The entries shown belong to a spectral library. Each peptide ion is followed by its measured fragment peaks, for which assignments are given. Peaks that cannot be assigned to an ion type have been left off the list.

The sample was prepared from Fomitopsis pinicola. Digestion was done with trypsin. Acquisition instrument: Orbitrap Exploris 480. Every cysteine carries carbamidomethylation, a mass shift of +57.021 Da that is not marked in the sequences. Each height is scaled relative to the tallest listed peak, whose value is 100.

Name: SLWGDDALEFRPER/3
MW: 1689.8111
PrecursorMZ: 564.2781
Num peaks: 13
120.081 13 imm. F
159.092 82 imm. W
173.128 100 a2+
175.119 19 y1+
201.123 14 b2+
352.696 19 y5++
401.215 14 y3+
509.278 27 y8++
566.789 30 y9++
624.307 12 y10++
652.815 71 y11++
687.358 7 y5-NH3+
745.858 58 y12++
Match probability: 0.99

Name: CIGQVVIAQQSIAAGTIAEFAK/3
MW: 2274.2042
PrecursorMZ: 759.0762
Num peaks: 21
120.081 18 imm. F
129.103 29 y1-H2O+
183.113 23 y3++
200.103 32 AAG internal
246.127 84 a2+
274.122 33 b2+
313.184 17 IAQ internal
365.219 27 y3+
459.200 26 b4+
494.264 19 y4+
558.269 26 b5+
565.295 25 y5+
657.338 50 b6+
753.382 19 b7-NH3+
770.417 45 b7+
836.448 83 y8+
841.456 33 b8+
907.482 84 y9+
978.519 100 y10+
1091.610 21 y11+
1178.639 36 y12+
Match probability: 0.99

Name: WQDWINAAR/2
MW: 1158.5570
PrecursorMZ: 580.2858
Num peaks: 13
159.092 100 imm. W
175.120 20 y1+
246.157 9 y2+
298.119 19 b2-NH3+
315.146 8 b2+
317.194 7 y3+
414.208 8 y4-NH3+
431.236 29 y4+
544.319 27 y5+
730.394 29 y6+
845.424 87 y7+
956.460 38 y8-NH3+
973.488 24 y8+
Match probability: 0.99